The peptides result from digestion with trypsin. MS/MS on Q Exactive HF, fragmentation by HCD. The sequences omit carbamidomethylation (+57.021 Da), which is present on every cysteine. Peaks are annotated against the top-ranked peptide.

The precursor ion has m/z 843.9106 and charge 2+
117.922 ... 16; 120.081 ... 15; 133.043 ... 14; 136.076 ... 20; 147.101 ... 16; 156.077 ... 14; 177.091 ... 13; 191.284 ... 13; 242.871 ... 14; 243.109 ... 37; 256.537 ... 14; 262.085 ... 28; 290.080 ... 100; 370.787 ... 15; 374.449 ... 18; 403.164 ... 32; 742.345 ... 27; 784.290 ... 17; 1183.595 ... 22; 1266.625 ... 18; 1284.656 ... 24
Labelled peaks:
156.077  y1 +H
243.109  y2 +S
742.345  y7
1183.595  y12
1284.656  y13 +T
290.080  b2 +CE
403.164  b3 +I
1266.625  y13-18
133.043  a1
262.085  a2
Candidate peptides:
1. CEITGTGLISGNQISH | very likely
Mods: only the fixed ones
Theoretical neutral mass: 1685.8043 Da
Share of listed intensity explained: 65%
Cleavages seen: 6 of 15
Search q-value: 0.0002
Specificity: one end was not made by the enzyme
Order not shown by the fragments: C1-E2, G5-I9, S10-I14